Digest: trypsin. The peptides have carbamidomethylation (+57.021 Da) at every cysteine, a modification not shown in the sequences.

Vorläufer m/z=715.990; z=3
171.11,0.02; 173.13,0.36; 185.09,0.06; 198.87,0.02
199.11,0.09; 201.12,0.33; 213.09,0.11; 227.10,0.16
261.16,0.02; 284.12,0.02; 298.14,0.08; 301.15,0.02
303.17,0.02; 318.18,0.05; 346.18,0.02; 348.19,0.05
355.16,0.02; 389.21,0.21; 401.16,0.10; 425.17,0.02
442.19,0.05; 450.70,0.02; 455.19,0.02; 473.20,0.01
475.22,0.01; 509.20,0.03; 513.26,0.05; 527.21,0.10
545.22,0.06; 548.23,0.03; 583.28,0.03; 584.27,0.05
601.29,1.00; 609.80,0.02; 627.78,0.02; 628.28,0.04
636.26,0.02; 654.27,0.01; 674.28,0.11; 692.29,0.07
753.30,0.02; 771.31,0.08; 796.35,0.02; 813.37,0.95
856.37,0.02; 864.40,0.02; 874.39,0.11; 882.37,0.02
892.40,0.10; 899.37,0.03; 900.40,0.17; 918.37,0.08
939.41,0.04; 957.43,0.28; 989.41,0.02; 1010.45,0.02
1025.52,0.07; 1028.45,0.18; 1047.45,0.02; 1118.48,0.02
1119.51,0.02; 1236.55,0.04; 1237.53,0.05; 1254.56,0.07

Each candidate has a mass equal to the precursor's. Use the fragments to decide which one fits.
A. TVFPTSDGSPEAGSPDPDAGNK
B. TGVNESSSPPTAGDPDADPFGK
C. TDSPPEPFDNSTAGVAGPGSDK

(A)
Matched b and y ion counts: 15 for A, 0 for B and 1 for C.

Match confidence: confident, 99%
Marked peaks: internal-PT-CO (171.11) | a2 (173.13) | internal-SP (185.09) | internal-PT (199.11) | b2 (201.12) | internal-PD (213.09) | internal-PE (227.10) | y2 (261.16) | internal-PDA (284.12) | internal-PEA (298.14) | y6++ (301.15) | y3 (318.18) | internal-FPT (346.18) | b3 (348.19) | internal-PEAG (355.16) | y4 (389.21) | internal-PTSD (401.16) | internal-PDPD (425.17) | y9-NH3++ (442.19) | y9++ (450.70) | internal-PDAGN (455.19) | internal-PTSDGS (545.22) | y6-H2O (583.28) | y6-NH3 (584.27) | y6 (601.29) | y13++ (627.78) | y8-NH3 (796.35) | y8 (813.37) | b9-H2O (874.39) | b9 (892.40) | y9 (900.40) | y10-H2O (939.41) | y10 (957.43) | y11-H2O (1010.45) | y11 (1028.45) | y13-H2O (1236.55) | y13-NH3 (1237.53) | y13 (1254.56)